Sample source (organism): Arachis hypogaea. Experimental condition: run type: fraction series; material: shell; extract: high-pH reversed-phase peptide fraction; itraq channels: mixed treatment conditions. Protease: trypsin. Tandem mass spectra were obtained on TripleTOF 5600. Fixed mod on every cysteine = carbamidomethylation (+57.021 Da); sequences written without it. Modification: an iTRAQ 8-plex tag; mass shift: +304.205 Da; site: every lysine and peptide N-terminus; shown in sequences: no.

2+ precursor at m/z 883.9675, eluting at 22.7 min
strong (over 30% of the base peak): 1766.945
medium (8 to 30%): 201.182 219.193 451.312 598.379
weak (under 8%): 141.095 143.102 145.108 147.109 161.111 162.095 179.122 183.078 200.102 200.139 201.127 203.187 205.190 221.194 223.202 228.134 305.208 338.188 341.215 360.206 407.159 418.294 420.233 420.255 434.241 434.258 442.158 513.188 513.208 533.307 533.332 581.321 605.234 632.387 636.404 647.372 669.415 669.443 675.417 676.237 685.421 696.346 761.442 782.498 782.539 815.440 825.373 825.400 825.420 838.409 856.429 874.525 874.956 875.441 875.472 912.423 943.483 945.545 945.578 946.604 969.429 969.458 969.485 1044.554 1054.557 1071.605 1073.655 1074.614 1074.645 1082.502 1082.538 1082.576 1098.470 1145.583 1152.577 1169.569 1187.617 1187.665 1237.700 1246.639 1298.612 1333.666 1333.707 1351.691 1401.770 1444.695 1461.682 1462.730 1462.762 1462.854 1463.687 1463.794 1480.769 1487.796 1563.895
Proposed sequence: EFDESGISFK (secure)
Calculated mass: 1765.9348 Da
Explained intensity: 48%
Cleavages seen: 9 of 9
Stretches of unproven order: none
Matched peaks: b1 at 434.258; y1 at 451.312; b2 at 581.321; y2 at 598.379; y3 at 685.421; b3 at 696.346; b4 at 825.400; prec-H2O 2+ at 874.956; prec-NH3 2+ at 875.472; b5 at 912.423; b6 at 969.458; y7-NH3 at 1054.557; y7 at 1071.605; b7 at 1082.538; b8 at 1169.569; b9-H2O at 1298.612; y9 at 1333.707; prec at 1766.945